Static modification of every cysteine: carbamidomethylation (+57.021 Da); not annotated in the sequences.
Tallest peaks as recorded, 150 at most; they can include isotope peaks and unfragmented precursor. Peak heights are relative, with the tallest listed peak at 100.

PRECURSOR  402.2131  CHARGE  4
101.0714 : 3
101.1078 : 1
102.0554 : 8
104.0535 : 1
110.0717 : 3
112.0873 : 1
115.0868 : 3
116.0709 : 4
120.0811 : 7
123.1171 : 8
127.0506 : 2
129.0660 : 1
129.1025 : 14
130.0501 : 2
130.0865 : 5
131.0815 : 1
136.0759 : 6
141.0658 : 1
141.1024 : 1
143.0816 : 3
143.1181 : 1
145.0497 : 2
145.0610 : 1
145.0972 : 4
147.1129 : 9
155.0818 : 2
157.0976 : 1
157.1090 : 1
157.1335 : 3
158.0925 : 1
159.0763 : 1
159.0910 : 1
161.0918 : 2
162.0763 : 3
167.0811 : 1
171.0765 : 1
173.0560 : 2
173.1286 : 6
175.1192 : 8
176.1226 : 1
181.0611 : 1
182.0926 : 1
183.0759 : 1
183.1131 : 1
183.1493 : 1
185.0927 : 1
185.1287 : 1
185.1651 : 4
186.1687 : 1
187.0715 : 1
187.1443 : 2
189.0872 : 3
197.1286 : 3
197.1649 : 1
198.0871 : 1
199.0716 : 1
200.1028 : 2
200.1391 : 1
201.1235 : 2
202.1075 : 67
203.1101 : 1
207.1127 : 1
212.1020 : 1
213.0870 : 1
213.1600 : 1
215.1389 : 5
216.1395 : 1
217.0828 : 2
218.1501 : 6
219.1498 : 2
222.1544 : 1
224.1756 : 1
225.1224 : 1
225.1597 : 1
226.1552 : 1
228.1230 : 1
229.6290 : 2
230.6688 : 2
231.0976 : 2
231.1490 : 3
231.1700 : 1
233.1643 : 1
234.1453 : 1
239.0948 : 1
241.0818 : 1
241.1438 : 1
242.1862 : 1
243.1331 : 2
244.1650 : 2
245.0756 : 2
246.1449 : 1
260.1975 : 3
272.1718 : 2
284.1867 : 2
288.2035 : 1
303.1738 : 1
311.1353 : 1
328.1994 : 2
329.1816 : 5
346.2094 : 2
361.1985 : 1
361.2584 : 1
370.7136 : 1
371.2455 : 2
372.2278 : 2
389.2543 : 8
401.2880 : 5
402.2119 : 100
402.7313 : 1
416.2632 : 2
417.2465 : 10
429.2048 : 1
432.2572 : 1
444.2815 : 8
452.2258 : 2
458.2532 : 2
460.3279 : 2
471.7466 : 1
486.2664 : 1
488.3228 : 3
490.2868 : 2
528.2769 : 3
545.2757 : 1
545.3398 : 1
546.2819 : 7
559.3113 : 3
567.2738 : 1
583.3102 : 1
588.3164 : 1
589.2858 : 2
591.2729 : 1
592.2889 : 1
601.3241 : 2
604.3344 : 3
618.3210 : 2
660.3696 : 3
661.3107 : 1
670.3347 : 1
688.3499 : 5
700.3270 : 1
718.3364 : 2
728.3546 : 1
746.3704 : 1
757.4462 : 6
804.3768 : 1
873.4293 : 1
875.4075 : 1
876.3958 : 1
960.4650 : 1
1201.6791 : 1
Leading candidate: KKDSEASEIQTELK
Match confidence: 0.90
Close rivals: none found
Mods: none
Elemental formula: C67H116N18O27
Theoretical neutral mass: 1604.8257 Da
Cleavages seen: 7 of 13
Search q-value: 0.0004
Organism: Trypanosoma brucei
Order taken from the database: S4-S7, I9-Q10, T11-E12
Assigned peaks:
imm Q	101.0714
a1	101.1078
imm E	102.0554
b2++	129.1025
y1-NH3	130.0865
y1	147.1129
y2-H2O	242.1862
y2	260.1975
b3	372.2278
precursor++++	402.2119
b8-H2O++	429.2048
y4	490.2868
y5-NH3	601.3241
b7-H2O	728.3546
b7	746.3704
b8	875.4075

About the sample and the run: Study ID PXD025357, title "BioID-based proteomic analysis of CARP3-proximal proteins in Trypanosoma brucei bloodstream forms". Biological source: Trypanosoma brucei. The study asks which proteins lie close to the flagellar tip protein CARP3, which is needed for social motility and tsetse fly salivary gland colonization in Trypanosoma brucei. The sample: material: cells; time: bloodstream form. Digestion of the proteins employed trypsin. Mass spectrometer used: Q Exactive. Peaks come from MaxQuant's processed lists, in which most multiply charged fragments are given as 1+.